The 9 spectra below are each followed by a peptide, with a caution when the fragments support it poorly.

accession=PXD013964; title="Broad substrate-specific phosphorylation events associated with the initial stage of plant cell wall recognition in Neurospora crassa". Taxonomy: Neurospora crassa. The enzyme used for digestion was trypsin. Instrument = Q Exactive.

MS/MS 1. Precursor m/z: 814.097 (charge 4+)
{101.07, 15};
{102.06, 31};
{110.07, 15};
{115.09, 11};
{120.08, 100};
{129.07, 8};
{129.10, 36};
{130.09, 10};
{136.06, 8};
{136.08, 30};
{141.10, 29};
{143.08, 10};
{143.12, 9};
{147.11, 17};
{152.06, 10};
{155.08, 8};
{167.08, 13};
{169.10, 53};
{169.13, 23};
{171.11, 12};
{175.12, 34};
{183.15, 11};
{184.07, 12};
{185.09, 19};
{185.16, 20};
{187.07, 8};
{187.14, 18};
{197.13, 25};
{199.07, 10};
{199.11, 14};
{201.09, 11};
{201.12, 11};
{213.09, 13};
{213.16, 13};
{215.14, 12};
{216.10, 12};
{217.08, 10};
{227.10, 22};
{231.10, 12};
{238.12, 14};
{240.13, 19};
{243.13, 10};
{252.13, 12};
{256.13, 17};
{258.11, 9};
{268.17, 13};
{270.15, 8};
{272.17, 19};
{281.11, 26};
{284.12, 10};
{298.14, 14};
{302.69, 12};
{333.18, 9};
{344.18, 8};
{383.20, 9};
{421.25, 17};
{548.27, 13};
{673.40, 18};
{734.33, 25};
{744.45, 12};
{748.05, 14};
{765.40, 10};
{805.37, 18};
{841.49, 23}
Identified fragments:
  147.11 y1+
  333.18 y3+
  548.27 y5+
  734.33 y7+
  805.37 y8+
  213.16 b2+
  129.10 y1-H2O+
  130.09 y1-NH3+
  185.16 a2+
  101.07 imm(Q)
  102.06 imm(E)
  136.08 imm(Y)
Possible sequences:
  VLETLELLSQDDGY[Phospho]QSDDESEAGETNGEK at M+2 (25%)
  VLET[Phospho]LELLSQDDGYQSDDESEAGETNGEK at M+2 (15%)
  VLETLELLS[Phospho]QDDGYQSDDESEAGETNGEK at M+2 (5%)
  something else (55%)

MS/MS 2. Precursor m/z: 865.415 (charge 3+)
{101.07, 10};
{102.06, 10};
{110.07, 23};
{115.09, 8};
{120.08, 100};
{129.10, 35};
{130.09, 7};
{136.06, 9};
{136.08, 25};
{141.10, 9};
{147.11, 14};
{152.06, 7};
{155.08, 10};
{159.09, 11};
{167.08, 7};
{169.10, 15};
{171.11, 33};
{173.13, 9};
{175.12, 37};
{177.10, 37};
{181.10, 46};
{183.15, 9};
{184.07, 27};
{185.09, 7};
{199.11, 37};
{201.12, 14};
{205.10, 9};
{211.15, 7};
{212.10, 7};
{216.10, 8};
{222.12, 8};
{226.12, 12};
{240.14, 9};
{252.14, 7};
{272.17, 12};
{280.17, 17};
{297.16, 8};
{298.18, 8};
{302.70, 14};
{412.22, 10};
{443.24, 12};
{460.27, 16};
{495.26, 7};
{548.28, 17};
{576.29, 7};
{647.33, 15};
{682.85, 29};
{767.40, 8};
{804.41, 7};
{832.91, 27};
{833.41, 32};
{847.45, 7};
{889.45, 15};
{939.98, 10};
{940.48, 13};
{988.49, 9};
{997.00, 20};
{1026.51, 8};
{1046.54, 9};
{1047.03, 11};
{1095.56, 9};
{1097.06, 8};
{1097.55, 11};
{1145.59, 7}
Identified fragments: -
Possible sequences: not identified

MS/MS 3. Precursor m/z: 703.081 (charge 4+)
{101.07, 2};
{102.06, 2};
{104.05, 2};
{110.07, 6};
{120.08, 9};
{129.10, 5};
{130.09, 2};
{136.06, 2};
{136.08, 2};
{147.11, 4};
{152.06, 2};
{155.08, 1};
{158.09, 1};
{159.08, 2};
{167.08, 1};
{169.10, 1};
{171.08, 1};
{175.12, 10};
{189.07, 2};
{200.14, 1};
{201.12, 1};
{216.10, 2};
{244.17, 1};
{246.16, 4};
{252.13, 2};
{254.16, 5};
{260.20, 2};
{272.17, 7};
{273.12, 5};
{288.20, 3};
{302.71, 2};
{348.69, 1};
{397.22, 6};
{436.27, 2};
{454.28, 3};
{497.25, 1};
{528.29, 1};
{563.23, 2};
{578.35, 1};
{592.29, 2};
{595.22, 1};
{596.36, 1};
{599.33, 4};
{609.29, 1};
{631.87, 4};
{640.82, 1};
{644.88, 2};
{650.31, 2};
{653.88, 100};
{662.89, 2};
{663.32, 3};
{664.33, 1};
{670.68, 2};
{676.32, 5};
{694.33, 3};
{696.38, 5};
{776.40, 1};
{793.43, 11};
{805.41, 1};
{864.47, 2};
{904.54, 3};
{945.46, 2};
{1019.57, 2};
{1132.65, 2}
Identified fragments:
  175.12 y1+
  599.33 y5+
  696.38 y6+
  348.69 y6++
  793.43 y7+
  397.22 y7++
  864.47 y8+
  254.16 b2+
  454.28 b4+
  158.09 y1-NH3+
  776.40 y7-NH3+
  436.27 b4-H2O+
  101.07 imm(Q)
  110.07 imm(H)
  120.08 imm(F)
Possible sequences:
  RPSIATTSSSQNLDN[Deamidated]GS[Phospho]FAPPSSIHR at M+1 (45%)
  RPSIATTSSSQN[Deamidated]LDNGS[Phospho]FAPPSSIHR at M+1 (10%)
  RPSIATTSSSQNLDNGS[Phospho]FAPPSSIHR at M+2 (10%)
  RPSIATTSSS[Phospho]QNLDNGSFAPPSSIHR at M+2 (5%)
  something else (30%)

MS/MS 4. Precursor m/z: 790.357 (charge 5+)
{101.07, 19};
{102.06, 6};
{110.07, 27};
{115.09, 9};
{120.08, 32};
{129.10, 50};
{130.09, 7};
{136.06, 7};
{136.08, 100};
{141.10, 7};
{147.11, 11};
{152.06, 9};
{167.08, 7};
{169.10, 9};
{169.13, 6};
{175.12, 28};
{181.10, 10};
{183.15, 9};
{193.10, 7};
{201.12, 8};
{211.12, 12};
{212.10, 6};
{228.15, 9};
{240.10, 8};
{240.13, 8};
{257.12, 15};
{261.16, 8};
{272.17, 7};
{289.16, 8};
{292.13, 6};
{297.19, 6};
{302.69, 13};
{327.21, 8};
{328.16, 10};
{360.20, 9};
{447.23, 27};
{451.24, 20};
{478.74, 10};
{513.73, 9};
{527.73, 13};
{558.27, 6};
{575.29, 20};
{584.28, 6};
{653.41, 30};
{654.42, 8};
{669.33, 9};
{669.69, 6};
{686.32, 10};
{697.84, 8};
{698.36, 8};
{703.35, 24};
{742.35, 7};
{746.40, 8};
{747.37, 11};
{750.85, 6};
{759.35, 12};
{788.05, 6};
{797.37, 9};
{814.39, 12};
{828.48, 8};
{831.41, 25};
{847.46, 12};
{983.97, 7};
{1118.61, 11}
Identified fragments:
  175.12 y1+
  289.16 y2+
  360.20 y3+
  447.23 y4+
  575.29 y5+
  703.35 y6+
  831.41 y7+
  228.15 b2+
  527.73 b10++
  584.28 b11++
  669.33 b13++
  697.84 b14++
  747.37 b15++
  759.35 b23+++
  558.27 y5-NH3+
  686.32 y6-NH3+
  814.39 y7-NH3+
  211.12 b2-NH3+
  451.24 b5-H2O+
  478.74 b10-H3PO4++
  257.12 internal-QQ
  292.13 internal-YQ
  101.07 imm(Q)
  110.07 imm(H)
  136.08 imm(Y)
Possible sequences:
  ARPGSPSS[Phospho]PHIGLGVMSPTHDGGIYNDN[Deamidated]GYQQQSANR at M+1 (60%)
  ARPGSPSS[Phospho]PHIGLGVMSPTHDGGIYN[Deamidated]DNGYQQQSANR at M+1 (15%)
  ARPGS[Phospho]PSSPHIGLGVMSPTHDGGIYNDNGYQQQSANR at M+2 (10%)
  something else (15%)
Protein's organism: Neurospora crassa

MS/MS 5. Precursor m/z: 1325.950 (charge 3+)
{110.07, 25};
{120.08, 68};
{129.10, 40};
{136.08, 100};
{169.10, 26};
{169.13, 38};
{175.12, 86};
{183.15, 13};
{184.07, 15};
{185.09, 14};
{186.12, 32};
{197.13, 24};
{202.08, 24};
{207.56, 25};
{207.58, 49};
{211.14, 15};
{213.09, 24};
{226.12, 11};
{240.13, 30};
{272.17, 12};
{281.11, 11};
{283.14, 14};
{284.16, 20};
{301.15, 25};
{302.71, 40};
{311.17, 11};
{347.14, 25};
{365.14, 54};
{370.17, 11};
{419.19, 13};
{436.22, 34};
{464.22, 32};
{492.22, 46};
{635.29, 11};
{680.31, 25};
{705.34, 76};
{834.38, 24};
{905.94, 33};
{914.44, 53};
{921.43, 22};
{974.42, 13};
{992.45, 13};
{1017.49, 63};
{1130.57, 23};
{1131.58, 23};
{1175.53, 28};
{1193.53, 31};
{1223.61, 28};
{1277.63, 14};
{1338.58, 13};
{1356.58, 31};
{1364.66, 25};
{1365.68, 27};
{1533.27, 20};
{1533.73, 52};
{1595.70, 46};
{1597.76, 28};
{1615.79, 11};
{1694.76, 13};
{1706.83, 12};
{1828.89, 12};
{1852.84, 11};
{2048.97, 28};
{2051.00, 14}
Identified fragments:
  175.12 y1+
  492.22 y4+
  705.34 y7+
  834.38 y8+
  921.43 y9+
  992.45 y10+
  1193.53 y12+
  1356.58 y13+
  365.14 b3+
  464.22 b4+
  1223.61 b11+
  1615.79 b15+
  914.44 b17++
  974.42 y10-H2O+
  1175.53 y12-H2O+
  1338.58 y13-H2O+
  1595.70 y16-H3PO4+
  1694.76 y17-H3PO4+
  1852.84 y19-H3PO4+
  2048.97 y21-H3PO4+
  1706.83 y34-H3PO4++
  347.14 b3-H2O+
  680.31 b6-H2O+
  1597.76 b15-H2O+
  905.94 b17-NH3++
  436.22 a4+
  169.13 internal-PV-CO
  184.07 internal-SN-H2O
  185.09 internal-PD-CO
  197.13 internal-PV
  202.08 internal-SN
  213.09 internal-PD
  283.14 internal-SNV-H2O
  284.16 internal-PVS
  301.15 internal-SNV
  110.07 imm(H)
  120.08 imm(F)
  136.08 imm(Y)
Possible sequences:
  YSNVSFIGAQRPHGTPDPVSAVGS[Phospho]LYSNASEGGVGMER at M+2 (70%)
  YSNVSFIGAQRPHGTPDPVSAVGSLYS[Phospho]NASEGGVGMER at M+2 (10%)
  YSNVSFIGAQRPHGTPDPVSAVGSLYSNAS[Phospho]EGGVGMER at M+2 (5%)
  something else (15%)
Protein's organism: Neurospora crassa

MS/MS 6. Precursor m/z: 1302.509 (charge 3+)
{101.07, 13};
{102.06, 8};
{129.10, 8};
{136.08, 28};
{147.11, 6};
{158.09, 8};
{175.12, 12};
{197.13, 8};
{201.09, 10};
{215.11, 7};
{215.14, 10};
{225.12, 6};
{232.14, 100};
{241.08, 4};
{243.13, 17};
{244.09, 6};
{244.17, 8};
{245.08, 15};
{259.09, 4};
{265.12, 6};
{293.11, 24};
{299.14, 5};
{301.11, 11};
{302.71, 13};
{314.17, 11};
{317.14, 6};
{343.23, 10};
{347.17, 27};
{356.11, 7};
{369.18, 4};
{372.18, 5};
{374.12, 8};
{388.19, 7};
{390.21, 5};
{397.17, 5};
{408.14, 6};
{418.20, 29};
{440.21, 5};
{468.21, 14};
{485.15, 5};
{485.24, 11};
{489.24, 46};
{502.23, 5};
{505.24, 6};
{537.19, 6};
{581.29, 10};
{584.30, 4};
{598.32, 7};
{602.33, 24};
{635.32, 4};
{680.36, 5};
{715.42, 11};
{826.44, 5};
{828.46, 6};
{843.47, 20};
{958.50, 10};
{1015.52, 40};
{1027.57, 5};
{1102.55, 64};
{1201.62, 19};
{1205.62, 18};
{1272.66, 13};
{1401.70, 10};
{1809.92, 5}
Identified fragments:
  175.12 y1+
  232.14 y2+
  347.17 y3+
  418.20 y4+
  489.24 y5+
  602.33 y6+
  715.42 y7+
  843.47 y8+
  958.50 y9+
  1015.52 y10+
  1102.55 y11+
  1201.62 y12+
  1272.66 y13+
  1401.70 y14+
  317.14 b3+
  502.23 b5+
  158.09 y1-NH3+
  215.11 y2-NH3+
  826.44 y8-NH3+
  299.14 b3-H2O+
  201.09 internal-AE
  215.14 internal-EI-CO
  225.12 internal-EI-H2O
  241.08 internal-EE-H2O
  243.13 internal-EI
  244.09 internal-NE
  245.08 internal-DE
  259.09 internal-EE
  265.12 internal-EY-CO
  293.11 internal-EY
  301.11 internal-GDQ
  356.11 internal-EED-H2O
  372.18 internal-EIE
  374.12 internal-EED
  408.14 internal-DEY
  537.19 internal-EDEY
  101.07 imm(Q)
  102.06 imm(E)
  136.08 imm(Y)
Possible sequences:
  STQANES[Phospho]GDEDT[Phospho]AEEEDEYEIEAVSGDQLLAADGR at M+2 (50%)
  STQANES[Phospho]GDEDTAEEEDEY[Phospho]EIEAVSGDQLLAADGR at M+2 (30%)
  STQANESGDEDT[Phospho]AEEEDEY[Phospho]EIEAVSGDQLLAADGR at M+2 (5%)
  something else (15%)
Protein's organism: Neurospora crassa

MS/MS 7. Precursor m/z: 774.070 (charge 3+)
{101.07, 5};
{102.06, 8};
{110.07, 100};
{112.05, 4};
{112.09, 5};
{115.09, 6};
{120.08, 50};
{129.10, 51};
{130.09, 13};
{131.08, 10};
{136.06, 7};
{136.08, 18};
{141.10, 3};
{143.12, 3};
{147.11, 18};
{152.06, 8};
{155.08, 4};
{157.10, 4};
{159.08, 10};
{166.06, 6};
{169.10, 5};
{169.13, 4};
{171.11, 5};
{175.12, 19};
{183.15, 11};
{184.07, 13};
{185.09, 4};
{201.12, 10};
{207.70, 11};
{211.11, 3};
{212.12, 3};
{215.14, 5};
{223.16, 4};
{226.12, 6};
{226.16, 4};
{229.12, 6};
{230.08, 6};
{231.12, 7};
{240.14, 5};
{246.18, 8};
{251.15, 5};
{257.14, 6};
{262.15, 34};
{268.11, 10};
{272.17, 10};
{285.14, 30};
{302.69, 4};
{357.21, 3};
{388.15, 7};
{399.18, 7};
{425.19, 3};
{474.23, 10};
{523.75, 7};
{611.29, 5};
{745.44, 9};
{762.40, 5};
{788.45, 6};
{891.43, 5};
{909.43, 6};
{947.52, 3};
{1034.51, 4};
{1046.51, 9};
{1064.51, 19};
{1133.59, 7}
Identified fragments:
  175.12 y1+
  745.44 y7+
  947.52 y9+
  1133.59 y11+
  909.43 b16++
  102.06 imm(E)
  110.07 imm(H)
  112.09 imm(R-NH3)
  120.08 imm(F)
Possible sequences:
  KHAIKETS[Phospho]PIGETTPFGIVGR at M+2 (25%)
  SANDLLNKDFYHLAAGTIEVK at M+1 (15%)
  something else (60%)

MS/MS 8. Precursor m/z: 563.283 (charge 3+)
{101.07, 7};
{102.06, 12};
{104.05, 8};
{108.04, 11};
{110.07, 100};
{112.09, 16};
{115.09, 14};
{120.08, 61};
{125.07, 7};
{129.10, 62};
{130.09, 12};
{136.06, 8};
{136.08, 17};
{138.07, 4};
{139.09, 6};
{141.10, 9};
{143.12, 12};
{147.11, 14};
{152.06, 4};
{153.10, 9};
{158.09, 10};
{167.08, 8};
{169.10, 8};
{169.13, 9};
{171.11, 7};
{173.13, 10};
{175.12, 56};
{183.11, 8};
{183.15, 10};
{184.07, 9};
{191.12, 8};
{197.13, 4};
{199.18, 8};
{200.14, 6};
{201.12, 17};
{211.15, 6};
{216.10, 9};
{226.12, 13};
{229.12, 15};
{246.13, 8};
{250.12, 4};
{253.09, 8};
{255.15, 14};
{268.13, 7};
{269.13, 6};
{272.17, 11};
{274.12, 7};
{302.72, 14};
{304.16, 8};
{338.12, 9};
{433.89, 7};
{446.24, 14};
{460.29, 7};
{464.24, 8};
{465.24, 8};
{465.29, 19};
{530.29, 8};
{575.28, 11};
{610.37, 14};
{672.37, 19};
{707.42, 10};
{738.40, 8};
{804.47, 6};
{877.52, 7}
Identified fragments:
  175.12 y1+
  272.17 y2+
  446.24 y4+
  575.28 y5+
  201.12 b2+
  158.09 y1-NH3+
  255.15 y2-NH3+
  738.40 y13-H3PO4++
  183.11 b2-H2O+
  877.52 b8-H3PO4+
  173.13 a2+
  530.29 parent-H3PO4+++
  101.07 imm(Q)
  102.06 imm(E)
  110.07 imm(H)
  112.09 imm(R-NH3)
Possible sequences:
  LSIRPLS[Phospho]QHESSPR at M+1 (90%)
  LS[Phospho]IRPLSQHESSPR at M+1 (5%)
Explained intensity: 36%; Cleavages seen: 5 of 13; Protein's organism: Neurospora crassa

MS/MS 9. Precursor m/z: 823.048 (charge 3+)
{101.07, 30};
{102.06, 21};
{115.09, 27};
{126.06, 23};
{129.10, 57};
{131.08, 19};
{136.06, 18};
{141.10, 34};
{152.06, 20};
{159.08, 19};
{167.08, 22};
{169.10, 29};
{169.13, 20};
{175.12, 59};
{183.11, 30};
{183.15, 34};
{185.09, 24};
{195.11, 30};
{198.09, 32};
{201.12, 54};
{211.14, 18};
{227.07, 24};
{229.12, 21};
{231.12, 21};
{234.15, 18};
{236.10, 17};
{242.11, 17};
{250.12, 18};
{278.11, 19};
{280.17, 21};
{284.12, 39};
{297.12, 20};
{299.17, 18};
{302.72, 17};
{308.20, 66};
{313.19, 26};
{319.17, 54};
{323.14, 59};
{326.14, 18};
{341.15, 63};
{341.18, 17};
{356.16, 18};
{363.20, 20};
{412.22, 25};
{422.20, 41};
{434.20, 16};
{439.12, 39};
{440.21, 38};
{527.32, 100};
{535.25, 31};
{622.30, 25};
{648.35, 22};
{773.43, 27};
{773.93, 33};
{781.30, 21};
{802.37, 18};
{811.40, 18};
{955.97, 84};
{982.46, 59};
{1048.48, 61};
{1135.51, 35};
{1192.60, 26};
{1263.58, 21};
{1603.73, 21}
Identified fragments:
  175.12 y1+
  622.30 y5+
  1048.48 y9+
  1135.51 y10+
  1263.58 y11+
  1603.73 y15+
  802.37 y15++
  955.97 y18++
  439.12 b4-H2O+
  101.07 imm(Q)
  102.06 imm(E)
Possible sequences:
  S[Phospho]STTVPPLPSGVQSPEAESTMQR at M+1 (40%)
  SS[Phospho]TTVPPLPSGVQSPEAESTMQR at M+1 (35%)
  SSTT[Phospho]VPPLPSGVQSPEAESTMQR at M+1 (10%)
  SST[Phospho]TVPPLPSGVQSPEAESTMQR at M+1 (5%)
Protein's organism: Neurospora crassa